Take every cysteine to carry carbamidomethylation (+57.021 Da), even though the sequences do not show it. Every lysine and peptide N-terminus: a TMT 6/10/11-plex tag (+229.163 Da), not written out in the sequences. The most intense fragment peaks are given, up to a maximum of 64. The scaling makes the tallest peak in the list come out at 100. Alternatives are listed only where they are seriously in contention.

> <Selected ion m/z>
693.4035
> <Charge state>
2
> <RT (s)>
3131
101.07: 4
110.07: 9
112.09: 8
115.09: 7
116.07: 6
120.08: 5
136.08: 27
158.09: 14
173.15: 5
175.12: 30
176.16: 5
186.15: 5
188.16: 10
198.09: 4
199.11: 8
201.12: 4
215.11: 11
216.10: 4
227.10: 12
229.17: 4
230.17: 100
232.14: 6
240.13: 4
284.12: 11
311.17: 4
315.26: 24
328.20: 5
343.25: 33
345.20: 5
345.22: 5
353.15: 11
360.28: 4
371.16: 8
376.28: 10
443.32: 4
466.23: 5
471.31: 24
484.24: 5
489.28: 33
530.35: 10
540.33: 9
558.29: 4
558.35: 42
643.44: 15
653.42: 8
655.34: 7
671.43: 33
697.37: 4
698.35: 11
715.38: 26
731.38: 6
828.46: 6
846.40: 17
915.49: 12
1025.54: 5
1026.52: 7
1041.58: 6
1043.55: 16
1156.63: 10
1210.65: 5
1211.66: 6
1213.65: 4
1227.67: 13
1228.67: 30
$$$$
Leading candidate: LQSLPEGSLGR (99%)
Mods: only the fixed ones
Formula: C57[13C]4H105N16[15N]O19
Calculated monoisotopic mass: 1384.7877 Da
Precursor error: +3.4 ppm
Backbone bonds with an ion: 8 of 10
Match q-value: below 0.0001
Protein match: Ubiquinone biosynthesis protein COQ4 homolog, mitochondrial (Coq4, Q8BGB8)
Residues: 116-126
Peak annotations:
101.07 immonium Q
112.09 immonium R-17
158.09 y1-17
175.12 y1
198.09 int. QS-18
199.11 int. PE-28
201.12 int. SL
215.11 y2-17
216.10 int. QS
227.10 int. PE
230.17 cleaved tag
232.14 y2
284.12 int. PEG
315.26 a1
328.20 y3-17
343.25 b1
345.22 y3
371.16 int. PEGS
443.32 a2
471.31 b2
484.24 int. PEGSL
489.28 y5
530.35 a3
540.33 b3-18
558.35 b3
643.44 a4
653.42 b4-18
671.43 b4
697.37 y7-18
698.35 y7-17
715.38 y7
828.46 y8
915.49 y9
1025.54 y10-18
1026.52 y10-17
1041.58 b8
1043.55 y10

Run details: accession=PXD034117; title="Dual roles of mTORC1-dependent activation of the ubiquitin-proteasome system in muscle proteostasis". Sample source (organism): Mus musculus. Gastrocnemius or tibialis anterior lysed in SDC, trypsin digested, TMT 10-plex labeled, high-pH fractionated into 12 fractions; nanoLC (EASY-nLC 1000, C18, 90 min gradient) on Q Exactive HF, HCD. The sample: material: skeletal muscle. The peptides result from digestion with trypsin. Mass spectrometer: Q Exactive HF.